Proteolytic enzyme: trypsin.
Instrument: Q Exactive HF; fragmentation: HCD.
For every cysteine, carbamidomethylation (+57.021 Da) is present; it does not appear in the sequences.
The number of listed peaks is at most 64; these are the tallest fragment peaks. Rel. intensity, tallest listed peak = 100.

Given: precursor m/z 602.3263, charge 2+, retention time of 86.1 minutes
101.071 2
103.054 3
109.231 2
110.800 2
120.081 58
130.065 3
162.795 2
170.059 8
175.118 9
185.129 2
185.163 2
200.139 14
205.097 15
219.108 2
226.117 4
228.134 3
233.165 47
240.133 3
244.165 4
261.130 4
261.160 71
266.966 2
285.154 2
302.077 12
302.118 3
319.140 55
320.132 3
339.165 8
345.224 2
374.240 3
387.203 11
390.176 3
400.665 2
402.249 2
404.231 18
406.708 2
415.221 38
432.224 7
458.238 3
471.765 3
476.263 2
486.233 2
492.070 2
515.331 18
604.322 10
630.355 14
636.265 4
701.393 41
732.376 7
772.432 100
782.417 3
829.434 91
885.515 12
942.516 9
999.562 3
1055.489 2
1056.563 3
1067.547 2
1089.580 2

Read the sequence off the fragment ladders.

The precursor m/z of 602.3263 at charge 2+ translates to a neutral mass of 1202.638 Da.

Starting from water plus a proton (19.018), the y series reads from the C-terminus:
y1 175.118: +156.100 = R
y3 402.249: +227.131 = a gap consistent with A + R, or L/I + N, or Q + V
y4 515.331: +113.082 = L/I
y5 630.355: +115.024 = D
y6 701.393: +71.038 = A
y7 772.432: +71.039 = A
y8 885.515: +113.083 = L/I
y9 999.562: +114.047 = N
Gap from the last y ion to MH+: 204.08 = a gap consistent with F + G

Here is the b series, read from the N-terminus and starting from a proton (1.007):
b2 205.097: +204.090 = a gap consistent with F + G
b3 319.140: +114.043 = N
b4 432.224: +113.084 = L/I

That gives (204.090 Da)NLAADL(227.131 Da)R; these steps do not settle the rest. Leu and Ile weigh the same, so both are written L.

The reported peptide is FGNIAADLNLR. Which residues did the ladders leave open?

204.090 Da is FG, whose residues add up to 204.090.
227.131 Da is NL, whose residues add up to 227.127.
Whole peptide: calculated 1202.641 Da, measured 1202.638.

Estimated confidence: 0.99
What each peak is:
- imm F, 120.081
- y1, 175.118
- int IA, 185.129
- int NI-CO, 200.139
- b2, 205.097
- int NI, 228.134
- int GNI, 285.154
- b3-NH3, 302.118
- b3, 319.140
- y3, 402.249
- a4, 404.231
- b4, 432.224
- b5-NH3, 486.233
- y4, 515.331
- y5, 630.355
- y6, 701.393
- y7, 772.432
- y8, 885.515
- y9, 999.562
Probably co-isolated: LFIPQQMGLR, charge 2, m/z 601.84; its peaks: b2 261.160, y3 345.224, y4 476.263, y5 604.322, y7 829.434, y8 942.516, y9 1089.580